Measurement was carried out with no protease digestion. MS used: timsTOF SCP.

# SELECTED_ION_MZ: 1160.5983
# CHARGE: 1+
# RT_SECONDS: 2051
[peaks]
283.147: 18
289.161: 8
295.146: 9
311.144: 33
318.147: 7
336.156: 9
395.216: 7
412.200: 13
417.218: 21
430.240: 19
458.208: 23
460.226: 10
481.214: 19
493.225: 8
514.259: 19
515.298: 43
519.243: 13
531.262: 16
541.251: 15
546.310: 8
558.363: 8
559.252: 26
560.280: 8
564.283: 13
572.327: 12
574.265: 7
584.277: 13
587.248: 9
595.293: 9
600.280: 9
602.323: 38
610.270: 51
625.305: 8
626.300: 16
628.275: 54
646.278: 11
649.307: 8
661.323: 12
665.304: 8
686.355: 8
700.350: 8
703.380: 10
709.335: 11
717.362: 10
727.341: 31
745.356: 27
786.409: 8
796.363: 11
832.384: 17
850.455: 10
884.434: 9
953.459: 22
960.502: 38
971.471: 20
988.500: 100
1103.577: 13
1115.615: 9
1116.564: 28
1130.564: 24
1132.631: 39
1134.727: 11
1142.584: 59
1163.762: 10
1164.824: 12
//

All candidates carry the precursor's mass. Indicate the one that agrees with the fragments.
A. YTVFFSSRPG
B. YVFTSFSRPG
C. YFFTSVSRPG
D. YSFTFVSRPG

C, peptide YFFTSVSRPG. How many b and y ions does each candidate match? 3 for A, 3 for B, 11 for C and 5 for D.

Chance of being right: 90%
Assignments:
a2	283.147
FF internal	295.146
b2	311.144
FTS-H2O internal	318.147
FTS internal	336.156
SVSR internal	430.240
b3	458.208
y5	515.298
a4	531.262
b4	559.252
y6	602.323
b5-H2O	628.275
b5	646.278
y7-NH3	686.355
y7	703.380
a6	717.362
b6-H2O	727.341
b6	745.356
b7	832.384
y8	850.455
a8	960.502
b8-NH3	971.471
b8	988.500
p-H2O	1142.584